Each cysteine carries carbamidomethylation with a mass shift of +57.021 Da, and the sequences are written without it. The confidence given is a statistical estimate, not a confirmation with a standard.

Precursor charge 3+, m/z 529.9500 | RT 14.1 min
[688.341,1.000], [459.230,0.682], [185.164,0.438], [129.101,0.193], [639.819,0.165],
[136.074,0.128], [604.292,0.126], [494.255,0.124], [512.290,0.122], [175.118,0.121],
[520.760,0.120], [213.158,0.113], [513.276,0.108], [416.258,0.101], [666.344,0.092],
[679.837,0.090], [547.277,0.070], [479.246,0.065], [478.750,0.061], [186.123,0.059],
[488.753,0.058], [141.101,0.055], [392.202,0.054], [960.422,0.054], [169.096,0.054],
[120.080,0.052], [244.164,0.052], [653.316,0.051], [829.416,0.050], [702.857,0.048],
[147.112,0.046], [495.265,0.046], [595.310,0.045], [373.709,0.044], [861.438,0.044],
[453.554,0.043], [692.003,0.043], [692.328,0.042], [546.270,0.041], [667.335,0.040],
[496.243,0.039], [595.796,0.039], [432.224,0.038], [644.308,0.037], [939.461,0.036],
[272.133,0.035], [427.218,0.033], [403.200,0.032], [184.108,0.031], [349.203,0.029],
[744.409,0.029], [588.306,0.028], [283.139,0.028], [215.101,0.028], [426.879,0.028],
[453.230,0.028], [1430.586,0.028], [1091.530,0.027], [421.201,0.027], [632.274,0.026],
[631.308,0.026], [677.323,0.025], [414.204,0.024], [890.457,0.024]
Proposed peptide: IVPANHPDRGDLQR
Posterior probability: 0.99
Elemental formula: C67H110N24O21
Precursor error: +0.3 ppm
Intensity explained: 64%
Cleavages seen: 9 of 13
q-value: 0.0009
Protein: SH3 domain-containing protein (pix-1, Q21430)
Protein positions: 241-254
Neutral mass: 1586.828 Da
Stretches of unproven order: I1-V2, P7-D8, G10-D11, L12-Q13
What each peak is: 175.118 is y(1) | 416.258 is y(3) | 588.306 is y(5) | 744.409 is y(6) | 478.750 is y(8)++ | 547.277 is y(9)++ | 604.292 is y(10)++ | 639.819 is y(11)++ | 426.879 is y(11)+++ | 688.341 is y(12)++ | 459.230 is y(12)+++ | 213.158 is b(2) | 513.276 is y(4)-H2O | 939.461 is y(8)-NH3 | 631.308 is y(11)-NH3++ | 679.837 is y(12)-NH3++ | 414.204 is b(8)-NH3++ | 520.760 is b(10)-NH3++ | 185.164 is a(2) | 141.101 is internal PA-CO | 169.096 is internal PA | 272.133 is internal DR | 283.139 is internal PAN | 632.274 is internal PANHPD | 427.218 is y(11)+++ isotope

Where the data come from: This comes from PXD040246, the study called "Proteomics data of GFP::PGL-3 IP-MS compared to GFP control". Sample species: Caenorhabditis elegans. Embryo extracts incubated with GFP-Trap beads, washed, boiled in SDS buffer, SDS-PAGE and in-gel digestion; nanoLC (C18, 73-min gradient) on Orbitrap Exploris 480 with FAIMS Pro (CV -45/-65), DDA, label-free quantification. Recorded for this sample: material: embryos; treatment: heat stress (26 °C); extract: GFP-Trap immunoprecipitation. Cleaved with trypsin. How were the spectra acquired? On Orbitrap Exploris 480, using HCD.